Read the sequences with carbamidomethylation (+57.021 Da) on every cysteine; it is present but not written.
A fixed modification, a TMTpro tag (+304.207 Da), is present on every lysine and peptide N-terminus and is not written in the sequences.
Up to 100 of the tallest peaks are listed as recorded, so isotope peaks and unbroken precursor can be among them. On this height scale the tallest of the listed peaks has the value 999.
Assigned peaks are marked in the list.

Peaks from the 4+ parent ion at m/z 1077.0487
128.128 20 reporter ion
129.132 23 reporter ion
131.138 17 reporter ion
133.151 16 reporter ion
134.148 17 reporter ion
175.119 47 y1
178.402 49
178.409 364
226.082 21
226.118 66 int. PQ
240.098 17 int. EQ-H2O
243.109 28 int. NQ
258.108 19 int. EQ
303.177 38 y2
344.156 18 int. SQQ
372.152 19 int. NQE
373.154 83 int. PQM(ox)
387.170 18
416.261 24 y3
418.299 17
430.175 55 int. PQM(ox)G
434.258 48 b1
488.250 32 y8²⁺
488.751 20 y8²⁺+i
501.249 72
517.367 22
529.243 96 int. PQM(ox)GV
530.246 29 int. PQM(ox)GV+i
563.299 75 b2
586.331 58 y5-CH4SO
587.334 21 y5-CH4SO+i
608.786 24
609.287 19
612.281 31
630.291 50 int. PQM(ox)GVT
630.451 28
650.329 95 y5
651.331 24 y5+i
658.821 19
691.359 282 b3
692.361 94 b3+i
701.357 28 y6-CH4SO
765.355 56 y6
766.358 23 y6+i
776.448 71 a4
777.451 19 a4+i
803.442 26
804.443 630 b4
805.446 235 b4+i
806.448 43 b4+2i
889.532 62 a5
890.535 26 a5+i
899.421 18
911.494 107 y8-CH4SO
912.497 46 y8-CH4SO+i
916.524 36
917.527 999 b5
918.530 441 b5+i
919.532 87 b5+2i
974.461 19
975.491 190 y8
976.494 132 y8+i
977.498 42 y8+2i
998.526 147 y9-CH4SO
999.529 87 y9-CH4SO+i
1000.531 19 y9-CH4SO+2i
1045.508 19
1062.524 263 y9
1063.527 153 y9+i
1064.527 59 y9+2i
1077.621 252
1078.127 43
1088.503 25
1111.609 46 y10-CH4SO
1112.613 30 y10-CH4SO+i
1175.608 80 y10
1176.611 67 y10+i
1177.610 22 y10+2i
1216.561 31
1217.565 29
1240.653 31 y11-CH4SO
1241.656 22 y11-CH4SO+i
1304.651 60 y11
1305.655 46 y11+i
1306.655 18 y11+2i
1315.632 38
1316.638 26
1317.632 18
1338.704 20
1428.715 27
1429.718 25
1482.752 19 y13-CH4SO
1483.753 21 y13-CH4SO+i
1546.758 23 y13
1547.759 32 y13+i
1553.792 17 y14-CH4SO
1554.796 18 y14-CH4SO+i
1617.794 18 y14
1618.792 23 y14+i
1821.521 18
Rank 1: EEQLIPQM(ox)GVTSSGLNQVLSQQANQEISPLDSM(ox)IQR
Probability: 0.99
Modified residues: oxidation on M8 and oxidation on M33; Calculated monoisotopic mass: 4304.1589 Da; Mass error: +1.6 ppm; Explained intensity: 82%; Bonds covered: 16 of 35; Protein: PH-interacting protein (PHIP, Q8WWQ0); Position in protein: 614-649; Taxon: Homo sapiens; Residues whose order the peaks leave open: P6-Q22, N24-Q25, P29-L30, S32-M33

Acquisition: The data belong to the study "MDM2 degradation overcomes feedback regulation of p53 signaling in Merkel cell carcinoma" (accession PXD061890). The sample was prepared from Homo sapiens. Protein digestion was performed with trypsin. Instrument: Orbitrap Fusion Lumos, HCD.